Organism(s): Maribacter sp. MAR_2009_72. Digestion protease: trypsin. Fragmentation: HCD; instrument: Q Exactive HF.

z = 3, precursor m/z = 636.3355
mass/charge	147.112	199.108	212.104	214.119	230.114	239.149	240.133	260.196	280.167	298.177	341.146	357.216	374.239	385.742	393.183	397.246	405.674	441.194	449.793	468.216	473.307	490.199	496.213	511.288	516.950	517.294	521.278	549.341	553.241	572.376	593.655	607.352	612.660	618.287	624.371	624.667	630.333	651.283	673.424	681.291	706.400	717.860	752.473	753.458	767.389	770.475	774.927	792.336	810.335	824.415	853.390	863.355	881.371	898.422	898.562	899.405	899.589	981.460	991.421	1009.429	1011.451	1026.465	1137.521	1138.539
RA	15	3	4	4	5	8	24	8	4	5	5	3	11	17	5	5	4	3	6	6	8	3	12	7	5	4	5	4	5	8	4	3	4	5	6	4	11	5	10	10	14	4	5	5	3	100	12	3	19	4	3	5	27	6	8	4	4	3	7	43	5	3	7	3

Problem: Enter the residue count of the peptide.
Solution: Residue count: 18.

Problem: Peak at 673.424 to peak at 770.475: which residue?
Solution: The match is proline (P): gap 97.051, residue mass 97.053.

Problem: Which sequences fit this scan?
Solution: {"AGTEHGQEAQKPTVVNLK": "99%"}

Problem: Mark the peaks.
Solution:
y(1)	147.112
y(2)	260.196
y(3)	374.239
y(4)	473.307
y(5)	572.376
y(6)	673.424
y(7)	770.475
y(7)++	385.742
y(8)	898.562
y(8)++	449.793
y(10)++	549.341
y(13)++	706.400
y(14)++	774.927
y(17)+++	612.660
b(3)	230.114
b(5)	496.213
b(6)	553.241
b(7)	681.291
b(7)++	341.146
b(8)	810.335
b(8)++	405.674
b(9)	881.371
b(9)++	441.194
b(10)	1009.429
b(11)	1137.521
b(14)++	717.860
b(15)++	767.389
b(16)++	824.415
y(3)-NH3	357.216
y(7)-H2O	752.473
y(7)-NH3	753.458
b(3)-H2O	212.104
b(8)-H2O	792.336
b(9)-H2O	863.355
b(10)-H2O	991.421
a(5)	468.216
p-H2O+++	630.333
int(PT)	199.108
int(VN)	214.119
int(PTV-H2O)	280.167
int(PTV)	298.177
int(PTVV)	397.246
int(PTVVN)	511.288
int(PTVVNL)	624.371